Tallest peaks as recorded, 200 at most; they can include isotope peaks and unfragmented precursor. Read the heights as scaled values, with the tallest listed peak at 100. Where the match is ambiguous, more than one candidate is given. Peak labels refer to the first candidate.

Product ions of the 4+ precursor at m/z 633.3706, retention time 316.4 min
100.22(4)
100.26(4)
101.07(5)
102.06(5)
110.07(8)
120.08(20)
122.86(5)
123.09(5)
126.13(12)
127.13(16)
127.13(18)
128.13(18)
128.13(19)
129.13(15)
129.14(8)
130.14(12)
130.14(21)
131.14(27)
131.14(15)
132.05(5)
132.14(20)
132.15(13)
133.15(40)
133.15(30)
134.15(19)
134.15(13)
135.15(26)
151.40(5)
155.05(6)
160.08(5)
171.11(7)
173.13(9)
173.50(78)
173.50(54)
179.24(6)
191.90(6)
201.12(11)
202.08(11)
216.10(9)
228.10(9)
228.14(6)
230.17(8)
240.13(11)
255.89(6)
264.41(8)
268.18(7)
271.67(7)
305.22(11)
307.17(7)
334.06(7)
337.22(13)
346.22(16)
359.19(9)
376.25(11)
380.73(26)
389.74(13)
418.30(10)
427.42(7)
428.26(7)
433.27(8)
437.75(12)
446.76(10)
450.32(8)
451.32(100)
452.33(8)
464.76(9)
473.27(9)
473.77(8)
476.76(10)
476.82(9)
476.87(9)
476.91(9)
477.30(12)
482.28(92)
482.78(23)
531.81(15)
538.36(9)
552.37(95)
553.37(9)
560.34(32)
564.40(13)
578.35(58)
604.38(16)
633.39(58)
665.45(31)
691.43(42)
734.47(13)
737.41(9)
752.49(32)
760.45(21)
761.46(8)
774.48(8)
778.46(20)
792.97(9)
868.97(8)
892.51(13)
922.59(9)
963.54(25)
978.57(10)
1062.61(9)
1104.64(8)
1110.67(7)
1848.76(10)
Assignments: 451.32 -> y1 +K[TMTpro], 552.37 -> y2 +T, 665.45 -> y3 +L, 752.49 -> y4 +S, 922.59 -> y6 +GL, 1110.67 -> y8 +ST, 376.25 -> b1 +[TMTpro]-A, 477.30 -> b2 +T, 578.35 -> b3 +T, 691.43 -> b4 +L, 778.46 -> b5 +S, 892.51 -> b6 +N, 963.54 -> b7 +A, 1062.61 -> b8 +V, 734.47 -> y4-H2O, 560.34 -> b3-H2O, 760.45 -> b5-H2O, 171.11 -> int(AV), 173.13 -> int(LS-CO), 201.12 -> int(LS), 202.08 -> int(SN), 359.19 -> int(SSLA), 305.22 -> tag ion, 126.13 -> tag reporter, 127.13 -> tag reporter, 127.13 -> tag reporter, 128.13 -> tag reporter, 128.13 -> tag reporter, 129.13 -> tag reporter, 129.14 -> tag reporter, 130.14 -> tag reporter, 130.14 -> tag reporter, 131.14 -> tag reporter, 131.14 -> tag reporter, 132.14 -> tag reporter, 132.15 -> tag reporter, 133.15 -> tag reporter, 133.15 -> tag reporter, 134.15 -> tag reporter, 134.15 -> tag reporter, 135.15 -> tag reporter, 452.33 -> y1 iso1, 553.37 -> y2 iso1, 761.46 -> b5-H2O iso1
Ranking: {"[TMTpro]-ATTLSNAVSSLASTGLSLTK[TMTpro]": "near certain, 99%"}
Error: +0.9 ppm
Bond coverage: 14 of 19
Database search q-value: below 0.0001
Source protein: Phosphatidylinositol-binding clathrin assembly protein (Picalm, Q7M6Y3)
Position in protein: 299-318
Observed mass: 2529.453 Da
Order not shown by the fragments: S9-A12, S13-T14, G15-L16

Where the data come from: This sample is of Mus musculus origin. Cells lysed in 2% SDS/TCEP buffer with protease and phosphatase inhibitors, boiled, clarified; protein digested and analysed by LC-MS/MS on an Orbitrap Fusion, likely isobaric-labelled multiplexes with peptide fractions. Protease: trypsin. The fragmentation method was HCD, and the measurements were made on Orbitrap Fusion.